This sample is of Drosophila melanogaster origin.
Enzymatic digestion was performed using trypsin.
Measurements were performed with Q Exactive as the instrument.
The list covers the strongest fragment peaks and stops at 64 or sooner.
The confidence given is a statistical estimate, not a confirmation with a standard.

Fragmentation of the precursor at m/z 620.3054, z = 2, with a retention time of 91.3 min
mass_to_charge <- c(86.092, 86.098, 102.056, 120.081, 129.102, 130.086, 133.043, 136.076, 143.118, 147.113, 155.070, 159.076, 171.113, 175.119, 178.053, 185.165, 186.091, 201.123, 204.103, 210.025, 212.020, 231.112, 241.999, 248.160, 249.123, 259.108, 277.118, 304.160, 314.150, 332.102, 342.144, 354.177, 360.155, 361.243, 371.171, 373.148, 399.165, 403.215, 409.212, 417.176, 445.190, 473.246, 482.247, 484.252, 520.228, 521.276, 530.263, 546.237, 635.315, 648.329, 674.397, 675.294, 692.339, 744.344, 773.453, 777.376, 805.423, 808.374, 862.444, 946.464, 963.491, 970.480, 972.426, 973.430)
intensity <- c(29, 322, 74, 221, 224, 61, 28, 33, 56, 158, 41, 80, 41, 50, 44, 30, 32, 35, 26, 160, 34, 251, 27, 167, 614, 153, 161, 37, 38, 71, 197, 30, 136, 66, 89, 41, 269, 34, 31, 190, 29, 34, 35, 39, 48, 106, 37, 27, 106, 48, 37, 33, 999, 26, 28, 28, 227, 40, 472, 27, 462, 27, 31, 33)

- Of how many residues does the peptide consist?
  11 amino acid residues.

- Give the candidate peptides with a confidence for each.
  EFTGLGNC[Carbamidomethyl]LTK
Probability correct: 0.99

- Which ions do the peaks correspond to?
  147.113 (y_1), 248.160 (y_2), 361.243 (y_3), 521.276 (y_4), 635.315 (y_5), 692.339 (y_6), 805.423 (y_7), 403.215 (y_7++), 862.444 (y_8), 963.491 (y_9), 482.247 (y_9++), 277.118 (b_2), 129.102 (y_1-H2O), 130.086 (y_1-NH3), 946.464 (y_9-NH3), 473.246 (y_9-H2O++), 259.108 (b_2-H2O), 360.155 (b_3-H2O), 417.176 (b_4-H2O), 530.263 (b_5-H2O), 102.056 (a_1), 249.123 (a_2), 143.118 (internal GL-CO), 159.076 (internal TG), 171.113 (internal GL), 332.102 (internal GNC[Carbamidomethyl]), 86.098 (imm L/I), 120.081 (imm F), 133.043 (imm C(cam))

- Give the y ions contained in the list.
  y1, y2, y3, y4, y5, y6, y7, y8 and y9.

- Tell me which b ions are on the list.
  b2.

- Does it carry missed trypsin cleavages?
  No site was missed.

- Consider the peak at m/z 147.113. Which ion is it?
  Ion y_1 is the peak at m/z 147.113: the last residue (K), charge 1+.